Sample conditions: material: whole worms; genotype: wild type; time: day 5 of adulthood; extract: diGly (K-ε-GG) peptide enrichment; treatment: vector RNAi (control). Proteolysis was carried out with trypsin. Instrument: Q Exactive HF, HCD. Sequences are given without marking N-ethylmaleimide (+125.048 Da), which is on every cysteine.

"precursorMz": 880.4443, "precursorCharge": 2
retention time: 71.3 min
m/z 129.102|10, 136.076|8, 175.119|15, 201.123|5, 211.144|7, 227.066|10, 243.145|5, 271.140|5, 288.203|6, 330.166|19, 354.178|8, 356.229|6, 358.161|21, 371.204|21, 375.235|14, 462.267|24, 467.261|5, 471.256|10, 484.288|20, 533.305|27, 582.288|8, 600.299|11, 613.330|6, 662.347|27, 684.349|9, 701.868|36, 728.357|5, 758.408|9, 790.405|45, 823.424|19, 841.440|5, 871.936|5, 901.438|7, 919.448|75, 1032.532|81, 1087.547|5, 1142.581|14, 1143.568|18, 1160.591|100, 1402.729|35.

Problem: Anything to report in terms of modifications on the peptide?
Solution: Yes. Mods: acetylation on the N-terminus and a diglycine remnant of ubiquitin on K4.

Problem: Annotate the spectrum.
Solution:
y1	175.119
internal SL	201.123
b2-H2O	227.066
y2	288.203
a3	330.166
internal IK[GG]	356.229
b3	358.161
internal K[GG]Q	371.204
y3	375.235
y4	462.267
internal DIK[GG]	471.256
internal IK[GG]Q	484.288
y5	533.305
b4-H2O	582.288
b4	600.299
internal K[GG]QLE	613.330
y6	662.347
y11²⁺	701.868
b5	728.357
y12²⁺	758.408
y7	790.405
b6-H2O	823.424
b6	841.440
prec-NH3²⁺	871.936
y8-H2O	901.438
y8	919.448
y9	1032.532
y10-H2O	1142.581
y10-NH3	1143.568
y10	1160.591
y11	1402.729

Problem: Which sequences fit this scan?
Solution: [Acetyl]-SDIK[GG]QLEQEASSLR, 0.99